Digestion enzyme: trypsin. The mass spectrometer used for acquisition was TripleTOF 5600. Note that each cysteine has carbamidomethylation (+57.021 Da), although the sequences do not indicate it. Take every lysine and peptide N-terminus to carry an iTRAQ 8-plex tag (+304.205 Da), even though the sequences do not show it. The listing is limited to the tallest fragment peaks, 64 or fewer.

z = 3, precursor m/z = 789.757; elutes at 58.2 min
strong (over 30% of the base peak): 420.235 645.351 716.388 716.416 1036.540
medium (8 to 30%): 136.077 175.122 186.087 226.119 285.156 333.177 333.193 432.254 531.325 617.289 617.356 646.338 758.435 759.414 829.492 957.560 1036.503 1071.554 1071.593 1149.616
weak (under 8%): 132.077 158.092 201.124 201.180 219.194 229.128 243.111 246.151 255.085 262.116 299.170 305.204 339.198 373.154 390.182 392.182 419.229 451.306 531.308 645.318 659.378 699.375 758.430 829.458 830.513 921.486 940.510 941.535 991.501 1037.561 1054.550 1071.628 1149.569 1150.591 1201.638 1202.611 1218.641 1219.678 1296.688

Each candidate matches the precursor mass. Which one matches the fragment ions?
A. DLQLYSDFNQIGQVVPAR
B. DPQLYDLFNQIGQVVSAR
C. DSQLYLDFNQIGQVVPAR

Candidate B, DPQLYDLFNQIGQVVSAR. Counting the matched b and y ions gives 3 for A, 18 for B and 3 for C.

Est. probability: 0.99
Matched peaks: 136.08 = immonium Y, 158.09 = y1-NH3, 175.12 = y1, 186.09 = int. GQ, 226.12 = int. PQ, 229.13 = y2-NH3, 243.11 = int. NQ, 246.15 = y2, 285.16 = int. GQV, 299.17 = int. QIG, 333.19 = y3, 392.18 = int. LYD, 420.24 = b1, 432.25 = y4, 531.33 = y5, 617.36 = a3, 645.35 = b3, 659.38 = y6, 699.38 = y7-NH3, 716.42 = y7, 758.44 = b4, 829.49 = y8, 921.49 = b5, 940.51 = y9-NH3, 957.56 = y9, 1036.54 = b6, 1054.55 = y10-NH3, 1071.59 = y10, 1149.62 = b7, 1201.64 = y11-NH3, 1218.64 = y11, 1296.69 = b8